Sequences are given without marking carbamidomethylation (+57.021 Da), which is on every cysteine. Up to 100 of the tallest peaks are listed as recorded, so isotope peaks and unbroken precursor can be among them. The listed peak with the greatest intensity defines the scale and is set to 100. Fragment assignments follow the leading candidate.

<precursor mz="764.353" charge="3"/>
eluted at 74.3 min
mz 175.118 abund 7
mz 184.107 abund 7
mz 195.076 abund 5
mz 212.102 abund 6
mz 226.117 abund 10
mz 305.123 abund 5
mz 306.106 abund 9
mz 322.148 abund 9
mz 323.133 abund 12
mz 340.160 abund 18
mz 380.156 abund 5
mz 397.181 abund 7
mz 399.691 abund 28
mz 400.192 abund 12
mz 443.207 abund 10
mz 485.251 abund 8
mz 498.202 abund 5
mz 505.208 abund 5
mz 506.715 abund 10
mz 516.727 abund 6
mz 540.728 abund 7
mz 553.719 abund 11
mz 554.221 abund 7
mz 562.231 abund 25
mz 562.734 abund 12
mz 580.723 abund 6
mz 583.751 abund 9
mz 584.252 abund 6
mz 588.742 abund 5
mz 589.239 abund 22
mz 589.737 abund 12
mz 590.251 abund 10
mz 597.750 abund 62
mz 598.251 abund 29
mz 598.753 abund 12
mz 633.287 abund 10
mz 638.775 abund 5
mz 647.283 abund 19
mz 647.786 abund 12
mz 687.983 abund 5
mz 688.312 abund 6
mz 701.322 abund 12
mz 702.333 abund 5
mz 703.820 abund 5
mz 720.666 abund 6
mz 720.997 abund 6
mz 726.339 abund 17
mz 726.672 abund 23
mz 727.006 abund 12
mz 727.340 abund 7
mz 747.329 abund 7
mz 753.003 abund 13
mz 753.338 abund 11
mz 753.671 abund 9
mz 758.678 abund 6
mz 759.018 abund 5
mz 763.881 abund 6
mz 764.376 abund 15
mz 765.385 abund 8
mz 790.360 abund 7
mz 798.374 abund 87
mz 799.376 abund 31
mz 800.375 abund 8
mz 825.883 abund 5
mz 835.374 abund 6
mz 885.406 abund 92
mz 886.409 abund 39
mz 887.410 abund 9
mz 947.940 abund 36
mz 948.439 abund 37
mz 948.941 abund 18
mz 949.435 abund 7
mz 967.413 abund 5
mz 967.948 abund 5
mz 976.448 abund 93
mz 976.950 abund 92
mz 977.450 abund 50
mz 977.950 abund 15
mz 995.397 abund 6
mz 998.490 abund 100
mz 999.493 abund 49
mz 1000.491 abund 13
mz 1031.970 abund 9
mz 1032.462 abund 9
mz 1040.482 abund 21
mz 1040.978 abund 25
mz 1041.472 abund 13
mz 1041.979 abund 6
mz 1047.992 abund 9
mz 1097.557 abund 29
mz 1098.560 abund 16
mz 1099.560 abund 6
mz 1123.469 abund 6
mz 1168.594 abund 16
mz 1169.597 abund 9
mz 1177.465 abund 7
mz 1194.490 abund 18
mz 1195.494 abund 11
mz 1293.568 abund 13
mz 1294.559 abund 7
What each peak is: none
Match: unassigned
Neutral mass: 2290.037 Da

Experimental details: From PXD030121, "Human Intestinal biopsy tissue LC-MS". Organism: Homo sapiens. Sample details: material: colon biopsy tissue; clinical group: severe ulcerative colitis; treatment: none (no infliximab history). Digestion enzyme: trypsin. The instrument in this experiment was Orbitrap Exploris 480; ions were fragmented by HCD.